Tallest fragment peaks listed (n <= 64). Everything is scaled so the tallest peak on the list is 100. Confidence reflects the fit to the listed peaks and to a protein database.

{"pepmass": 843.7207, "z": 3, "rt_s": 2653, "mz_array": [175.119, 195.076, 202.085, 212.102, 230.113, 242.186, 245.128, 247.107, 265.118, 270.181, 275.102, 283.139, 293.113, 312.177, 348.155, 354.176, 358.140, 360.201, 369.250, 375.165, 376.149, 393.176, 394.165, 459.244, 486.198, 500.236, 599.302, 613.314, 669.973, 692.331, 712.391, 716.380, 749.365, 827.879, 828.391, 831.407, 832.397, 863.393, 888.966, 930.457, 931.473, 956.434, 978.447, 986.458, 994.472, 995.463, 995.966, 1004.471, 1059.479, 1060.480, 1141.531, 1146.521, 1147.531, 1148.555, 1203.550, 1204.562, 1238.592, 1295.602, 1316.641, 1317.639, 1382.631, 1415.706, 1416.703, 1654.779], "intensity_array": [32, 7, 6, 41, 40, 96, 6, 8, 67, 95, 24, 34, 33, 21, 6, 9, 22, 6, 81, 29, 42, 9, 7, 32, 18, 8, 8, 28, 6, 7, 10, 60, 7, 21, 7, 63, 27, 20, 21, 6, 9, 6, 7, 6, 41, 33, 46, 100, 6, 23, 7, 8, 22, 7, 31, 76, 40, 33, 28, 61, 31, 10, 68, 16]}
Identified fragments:
ion	m/z
y1	175.12
y2	312.18
y3	459.24
y6	716.38
y7	831.41
y8	994.47
y9	1141.53
y10	1238.59
y11	1295.60
y12	1382.63
y15	1654.78
y15^2	827.88
y16^2	863.39
y19^2	1004.47
b2	293.11
b3	394.17
y19-H2O^2	995.46
y19-NH3^2	995.97
y20-H2O^2	1059.48
b2-H2O	275.10
b3-H2O	376.15
a2	265.12
PN internal	212.10
TQ internal	230.11
PF internal	245.13
PNA internal	283.14
PNAA internal	354.18
YTQ-H2O internal	375.17
YTQ internal	393.18
Sequences that fit:
1. EYTQPNAAGTNSGPFYDGSIFHR (confidence 0.99)
Mods: none; Elemental formula: C112H157N31O37; Calculated mass: 2528.1357 Da; Precursor error: +1.8 ppm; Source protein: Peptidyl-prolyl cis-trans isomerase (RAM_00175, A0A9R0NQ25); Position in protein: 37-59; Protein's organism: Amycolatopsis mediterranei; Observed mass: 2528.140 Da

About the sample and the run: Source species: Amycolatopsis mediterranei S699. The enzyme used for digestion was trypsin. What were the spectra measured on? Q Exactive.